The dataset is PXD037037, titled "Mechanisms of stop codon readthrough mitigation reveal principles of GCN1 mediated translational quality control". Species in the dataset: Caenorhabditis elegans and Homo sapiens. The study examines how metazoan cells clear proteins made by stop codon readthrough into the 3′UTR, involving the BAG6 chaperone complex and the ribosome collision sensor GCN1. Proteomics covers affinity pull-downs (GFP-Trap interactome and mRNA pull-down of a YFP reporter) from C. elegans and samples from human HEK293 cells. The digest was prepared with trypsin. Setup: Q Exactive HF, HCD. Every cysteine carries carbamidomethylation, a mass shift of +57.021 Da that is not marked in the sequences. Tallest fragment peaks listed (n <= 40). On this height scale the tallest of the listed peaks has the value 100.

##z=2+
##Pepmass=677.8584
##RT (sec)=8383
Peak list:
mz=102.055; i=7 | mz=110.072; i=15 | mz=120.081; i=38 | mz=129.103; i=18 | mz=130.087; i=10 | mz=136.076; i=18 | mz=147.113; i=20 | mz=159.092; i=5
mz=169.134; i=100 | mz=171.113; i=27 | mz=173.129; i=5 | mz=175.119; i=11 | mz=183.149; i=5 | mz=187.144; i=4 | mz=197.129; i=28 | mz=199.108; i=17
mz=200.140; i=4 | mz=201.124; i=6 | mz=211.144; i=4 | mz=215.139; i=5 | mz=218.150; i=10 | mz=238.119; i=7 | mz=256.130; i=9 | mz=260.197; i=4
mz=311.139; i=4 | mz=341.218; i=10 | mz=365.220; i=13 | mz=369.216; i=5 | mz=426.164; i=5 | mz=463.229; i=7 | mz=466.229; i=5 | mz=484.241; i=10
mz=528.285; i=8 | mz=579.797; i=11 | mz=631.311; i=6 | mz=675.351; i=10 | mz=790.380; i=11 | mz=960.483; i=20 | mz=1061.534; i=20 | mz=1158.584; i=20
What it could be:
1. PVPTGIDFYFAK 0.99
Calculated mass: 1353.6969 Da
Organism: Caenorhabditis elegans
Measured neutral mass: 1353.702 Da
Order taken from the database: P1-V2, G5-I6
Ions assigned: [(120.08, "imm F"), (129.10, "y1-H2O"), (130.09, "y1-NH3"), (136.08, "imm Y"), (147.11, "y1"), (169.13, "a2"), (171.11, "internal GI"), (197.13, "b2"), (199.11, "internal PT"), (200.14, "y2-H2O"), (201.12, "y2-NH3"), (218.15, "y2"), (238.12, "internal PTG-H2O"), (256.13, "internal PTG"), (311.14, "internal FY"), (365.22, "y3"), (369.22, "internal PTGI"), (426.16, "internal DFY"), (484.24, "internal PTGID"), (528.29, "y4"), (579.80, "y10^2"), (631.31, "internal PTGIDF"), (675.35, "y5"), (790.38, "y6"), (960.48, "y8"), (1061.53, "y9"), (1158.58, "y10")]